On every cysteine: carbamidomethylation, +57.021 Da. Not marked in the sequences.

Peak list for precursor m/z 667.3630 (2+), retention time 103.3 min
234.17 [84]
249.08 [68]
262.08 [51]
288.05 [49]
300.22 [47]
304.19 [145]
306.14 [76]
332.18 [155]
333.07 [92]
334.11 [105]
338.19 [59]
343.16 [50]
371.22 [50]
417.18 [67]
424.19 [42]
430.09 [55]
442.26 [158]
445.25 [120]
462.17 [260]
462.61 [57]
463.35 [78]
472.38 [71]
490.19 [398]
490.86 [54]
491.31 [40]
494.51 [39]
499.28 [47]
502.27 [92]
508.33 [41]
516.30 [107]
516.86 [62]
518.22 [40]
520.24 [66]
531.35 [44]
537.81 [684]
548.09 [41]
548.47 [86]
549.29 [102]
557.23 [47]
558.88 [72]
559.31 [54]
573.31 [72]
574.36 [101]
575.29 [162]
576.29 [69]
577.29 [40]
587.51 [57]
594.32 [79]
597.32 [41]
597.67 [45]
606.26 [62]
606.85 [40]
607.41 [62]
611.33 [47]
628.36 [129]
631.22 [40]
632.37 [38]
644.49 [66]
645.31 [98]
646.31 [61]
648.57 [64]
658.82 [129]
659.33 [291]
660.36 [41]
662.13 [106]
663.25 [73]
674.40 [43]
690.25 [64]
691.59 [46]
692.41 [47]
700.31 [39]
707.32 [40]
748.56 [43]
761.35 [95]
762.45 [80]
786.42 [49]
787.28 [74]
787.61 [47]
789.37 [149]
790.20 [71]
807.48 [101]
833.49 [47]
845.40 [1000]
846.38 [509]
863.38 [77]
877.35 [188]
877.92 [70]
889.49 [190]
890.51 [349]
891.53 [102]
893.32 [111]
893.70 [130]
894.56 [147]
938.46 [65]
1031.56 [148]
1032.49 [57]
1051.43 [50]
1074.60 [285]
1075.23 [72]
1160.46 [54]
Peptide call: FALLGAVNPEFR
Est. probability: 0.90
PTMs: none
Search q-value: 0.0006
Protein: Protein C10 (AB1Y20_004519, A0AB34IWZ9)
Protein's organism: Prymnesium parvum
Neutral mass: 1332.711 Da
Fragment matches:
y4	548.47
y5	662.13
y6	761.35
y8	889.49
b3	332.18
b4	445.25
b5	502.27
b6	573.31
b8	786.42
y5-NH3	645.31
a3 or y2-H2O	304.19

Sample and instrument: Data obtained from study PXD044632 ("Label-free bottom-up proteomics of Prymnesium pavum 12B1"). The sample derives from Prymnesium parvum. Bottom-up label-free proteomics of the haptophyte alga Prymnesium parvum strain 12B1, aimed at finding tryptic peptides that confirm expression of the putative giant PKZILLA polyketide synthase proteins. One cell pellet was digested and injected three times as technical replicates. Protease: trypsin. Precursors were fragmented using CID; instrument: Orbitrap Fusion. Fragments were measured at unit resolution, so match them within 0.5 m/z.